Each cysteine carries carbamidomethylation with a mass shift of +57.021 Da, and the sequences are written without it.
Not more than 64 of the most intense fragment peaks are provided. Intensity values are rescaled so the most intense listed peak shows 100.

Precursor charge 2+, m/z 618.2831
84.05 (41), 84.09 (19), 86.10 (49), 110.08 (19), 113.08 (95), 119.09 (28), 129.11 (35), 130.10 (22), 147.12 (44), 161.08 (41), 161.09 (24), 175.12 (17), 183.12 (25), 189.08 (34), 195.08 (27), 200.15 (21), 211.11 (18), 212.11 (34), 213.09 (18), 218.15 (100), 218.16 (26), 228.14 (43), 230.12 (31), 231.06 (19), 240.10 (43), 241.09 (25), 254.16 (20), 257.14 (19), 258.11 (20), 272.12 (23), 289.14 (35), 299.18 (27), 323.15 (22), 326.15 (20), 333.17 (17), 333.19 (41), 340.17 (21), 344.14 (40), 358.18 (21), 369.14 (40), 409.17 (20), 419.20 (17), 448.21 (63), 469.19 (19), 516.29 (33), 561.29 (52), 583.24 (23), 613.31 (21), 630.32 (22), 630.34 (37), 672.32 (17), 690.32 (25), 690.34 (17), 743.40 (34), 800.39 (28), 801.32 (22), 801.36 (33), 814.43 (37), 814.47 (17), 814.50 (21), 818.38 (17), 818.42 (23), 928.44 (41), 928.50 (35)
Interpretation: GMTQQELDDAK 0.99
PTMs: none
Molecular formula: C49H82N14O21S
Precursor error: +1.4 ppm
Explained intensity: 20%
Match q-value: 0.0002
From protein: Non-peptidase homolog YmxG (ymxG, O25371)
Taxon: Helicobacter pylori
Measured neutral mass: 1234.552 Da
Order not shown by the fragments: G1-Q4, A10-K11
Peaks accounted for:
218.15	y2
333.17	y3
448.21	y4
561.29	y5
672.32	y6-H2O
690.34	y6
800.39	y7-H2O
801.36	y7-NH3
818.38	y7
928.44	y8-H2O

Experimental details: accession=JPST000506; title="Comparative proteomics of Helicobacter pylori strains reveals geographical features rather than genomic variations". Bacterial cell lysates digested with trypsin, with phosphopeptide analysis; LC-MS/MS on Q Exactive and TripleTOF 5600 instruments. The sample: organism: Helicobacter pylori. enzyme=trypsin.